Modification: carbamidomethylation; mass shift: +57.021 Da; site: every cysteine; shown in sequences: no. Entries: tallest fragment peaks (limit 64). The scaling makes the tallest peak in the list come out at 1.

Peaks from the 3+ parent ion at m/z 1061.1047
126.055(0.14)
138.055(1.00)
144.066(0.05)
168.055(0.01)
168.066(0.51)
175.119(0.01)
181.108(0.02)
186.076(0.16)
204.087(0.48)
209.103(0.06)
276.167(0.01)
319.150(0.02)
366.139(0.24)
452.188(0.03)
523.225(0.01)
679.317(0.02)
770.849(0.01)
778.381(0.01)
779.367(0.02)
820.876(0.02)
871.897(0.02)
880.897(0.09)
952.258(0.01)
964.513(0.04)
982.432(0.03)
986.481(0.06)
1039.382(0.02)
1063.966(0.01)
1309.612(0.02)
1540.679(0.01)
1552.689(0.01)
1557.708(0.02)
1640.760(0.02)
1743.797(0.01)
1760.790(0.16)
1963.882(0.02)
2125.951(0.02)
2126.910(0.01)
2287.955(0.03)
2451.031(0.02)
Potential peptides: {"HAQDAGVVCTN(HexNAc4Hex5)ETR as its M+1 isotope": 0.90}
PTMs: an N-glycan of composition HexNAc4Hex5 on N11 | Matched intensity: 86% | Cleavages seen: 7 of 13 | Neutral mass: 3180.292 Da (M+1 peak)
Assignments:
126.055(0.14) unknown
138.055(1.00) HexNAc fragment
144.066(0.05) HexNAc fragment
168.055(0.01) unknown
168.066(0.51) HexNAc-2H2O
175.119(0.01) y1
181.108(0.02) a2
186.076(0.16) HexNAc-H2O
204.087(0.48) HexNAc
209.103(0.06) b2
276.167(0.01) y2
319.150(0.02) b3-18
366.139(0.24) HexHexNAc
452.188(0.03) b4
523.225(0.01) b5
679.317(0.02) b7
770.849(0.01) unknown
778.381(0.01) b8
779.367(0.02) Y0^2+
820.876(0.02) unknown
871.897(0.02) unknown
880.897(0.09) Y1^2+
952.258(0.01) unknown
964.513(0.04) unknown
982.432(0.03) Y2^2+
986.481(0.06) unknown
1039.382(0.02) unknown
1063.966(0.01) unknown
1309.612(0.02) unknown
1540.679(0.01) unknown
1552.689(0.01) unknown
1557.708(0.02) Y0
1640.760(0.02) unknown
1743.797(0.01) unknown
1760.790(0.16) Y1
1963.882(0.02) Y2
2125.951(0.02) unknown
2126.910(0.01) unknown
2287.955(0.03) Y4
2451.031(0.02) unknown

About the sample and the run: Proteins were subjected to digestion with trypsin. Acquired on Q Exactive with HCD.